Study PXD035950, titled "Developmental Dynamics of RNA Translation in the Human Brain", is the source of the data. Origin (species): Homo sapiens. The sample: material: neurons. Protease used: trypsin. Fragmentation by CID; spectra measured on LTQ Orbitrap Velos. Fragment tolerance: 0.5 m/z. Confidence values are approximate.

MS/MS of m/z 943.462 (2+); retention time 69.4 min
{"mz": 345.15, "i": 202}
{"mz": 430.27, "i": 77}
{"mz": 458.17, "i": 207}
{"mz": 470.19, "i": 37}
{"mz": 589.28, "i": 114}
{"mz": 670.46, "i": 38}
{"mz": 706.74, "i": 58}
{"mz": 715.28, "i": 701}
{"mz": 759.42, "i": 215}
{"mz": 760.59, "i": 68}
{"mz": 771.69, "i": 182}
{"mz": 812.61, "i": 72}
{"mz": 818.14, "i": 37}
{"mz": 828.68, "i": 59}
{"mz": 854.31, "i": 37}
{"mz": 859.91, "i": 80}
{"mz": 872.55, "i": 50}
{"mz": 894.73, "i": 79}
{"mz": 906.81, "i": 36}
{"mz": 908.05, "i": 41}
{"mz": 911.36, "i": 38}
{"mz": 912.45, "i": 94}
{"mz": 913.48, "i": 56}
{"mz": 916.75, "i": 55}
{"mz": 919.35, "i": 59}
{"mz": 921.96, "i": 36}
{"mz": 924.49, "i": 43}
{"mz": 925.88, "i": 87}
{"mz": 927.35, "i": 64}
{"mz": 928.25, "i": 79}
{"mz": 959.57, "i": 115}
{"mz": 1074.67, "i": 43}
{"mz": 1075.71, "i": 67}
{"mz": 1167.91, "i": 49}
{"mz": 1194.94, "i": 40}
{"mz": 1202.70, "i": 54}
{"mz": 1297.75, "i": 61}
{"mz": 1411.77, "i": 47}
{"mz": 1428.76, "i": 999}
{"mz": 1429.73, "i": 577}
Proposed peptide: LM(ox)ALGSVAVTKDDGC(pam)YR (confidence 50%); another sequence or form (confidence 50%)
Precursor neutral mass: 1884.909 Da
What each peak is: 589.28: b6, 670.46: b7-H2O, 759.42: b8, 760.59: b8 M+1, 927.35: y7, 959.57: b10, 1202.70: b12, 1297.75: y11